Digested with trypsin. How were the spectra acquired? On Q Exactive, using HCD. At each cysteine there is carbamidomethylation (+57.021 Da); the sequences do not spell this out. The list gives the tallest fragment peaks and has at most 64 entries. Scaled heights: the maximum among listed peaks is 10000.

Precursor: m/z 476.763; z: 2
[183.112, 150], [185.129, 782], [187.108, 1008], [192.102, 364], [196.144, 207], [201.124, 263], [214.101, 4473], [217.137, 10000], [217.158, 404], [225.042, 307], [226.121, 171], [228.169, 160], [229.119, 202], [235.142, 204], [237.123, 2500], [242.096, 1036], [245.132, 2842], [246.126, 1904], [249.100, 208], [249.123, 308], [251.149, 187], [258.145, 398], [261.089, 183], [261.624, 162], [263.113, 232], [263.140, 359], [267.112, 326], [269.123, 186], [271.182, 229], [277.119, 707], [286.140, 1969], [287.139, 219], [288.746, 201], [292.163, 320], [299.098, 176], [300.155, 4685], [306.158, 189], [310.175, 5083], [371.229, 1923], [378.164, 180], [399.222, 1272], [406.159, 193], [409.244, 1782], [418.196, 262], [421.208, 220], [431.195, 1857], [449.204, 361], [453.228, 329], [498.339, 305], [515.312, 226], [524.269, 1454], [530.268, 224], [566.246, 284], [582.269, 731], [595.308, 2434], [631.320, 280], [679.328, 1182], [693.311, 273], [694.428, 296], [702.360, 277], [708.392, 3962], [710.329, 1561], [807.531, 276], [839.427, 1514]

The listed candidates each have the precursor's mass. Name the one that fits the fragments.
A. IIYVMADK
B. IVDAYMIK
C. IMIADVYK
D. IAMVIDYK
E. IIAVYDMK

C

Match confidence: 0.99
Fragment matches:
m/z 185.129: int(IA)
m/z 217.137: a2
m/z 235.142: int(VY-28)
m/z 245.132: b2
m/z 263.140: int(VY)
m/z 286.140: int(ADV)
m/z 292.163: y2-18
m/z 300.155: int(IAD)
m/z 310.175: y2
m/z 378.164: int(DVY)
m/z 399.222: int(IADV)
m/z 409.244: y3
m/z 431.195: int(MIAD)
m/z 449.204: int(ADVY)
m/z 524.269: y4
m/z 595.308: y5
m/z 708.392: y6
m/z 839.427: y7